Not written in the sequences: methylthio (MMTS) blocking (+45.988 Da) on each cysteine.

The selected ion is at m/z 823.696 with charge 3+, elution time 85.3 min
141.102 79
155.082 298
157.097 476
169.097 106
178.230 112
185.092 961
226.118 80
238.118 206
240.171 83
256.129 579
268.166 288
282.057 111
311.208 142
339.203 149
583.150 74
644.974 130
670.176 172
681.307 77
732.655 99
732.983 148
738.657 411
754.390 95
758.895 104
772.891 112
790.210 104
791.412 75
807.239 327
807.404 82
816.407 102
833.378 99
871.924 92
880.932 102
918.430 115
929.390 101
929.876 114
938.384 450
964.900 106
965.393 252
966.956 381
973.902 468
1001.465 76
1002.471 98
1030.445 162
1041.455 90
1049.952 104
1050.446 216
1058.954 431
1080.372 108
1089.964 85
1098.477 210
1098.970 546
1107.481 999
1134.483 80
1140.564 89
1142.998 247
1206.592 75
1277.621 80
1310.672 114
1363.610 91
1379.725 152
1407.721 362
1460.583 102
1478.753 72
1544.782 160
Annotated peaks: 282.057 y2 +CN; 583.150 y5 +EGD; 670.176 y6 +S; 807.239 y7 +H; 1080.372 y10 +SSV; 1460.583 y14; 938.384 y18^2; 973.902 y19^2 +A; 1030.445 y20^2 +L; 1058.954 y21^2 +G; 1107.481 y22^2 +P; 738.657 y22^3; 1142.998 y23^2 +A; 185.092 b2 +SP; 256.129 b3 +A; 790.210 y7-NH3; 929.876 y18-NH3^2; 964.900 y19-H2O^2; 965.393 y19-NH3^2; 1049.952 y21-H2O^2; 1050.446 y21-NH3^2; 1098.477 y22-H2O^2; 1098.970 y22-NH3^2; 1134.483 y23-NH3^2; 238.118 b3-H2O; 157.097 a2; 141.102 internal PA-CO; 155.082 internal PG; 169.097 internal PA; 226.118 internal APG; 268.166 internal PGL; 339.203 internal APGL
Proposed sequence: SPAPGLASGDRPPSVSSVHSEGDCN, probability 0.99
Intensity explained: 70%
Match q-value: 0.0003
Source protein: Nuclear receptor corepressor 2 (Ncor2, Q9WU42)
Neutral mass: 2468.066 Da

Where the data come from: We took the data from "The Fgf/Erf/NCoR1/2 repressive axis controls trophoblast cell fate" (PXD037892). The sample material stems from Mus musculus. Sample conditions: strain: TSGFP trophoblast stem cell line; material: trophoblast stem cells; genotype: Tbl1x-3xFlag overexpression; treatment: PD0325901; dose: 3 µM; extract: anti-FLAG co-immunoprecipitation of nuclear extract, on-bead digest; method: Orbitrap Fusion Lumos. Enzyme used for proteolysis: trypsin. MS/MS fragmentation: HCD.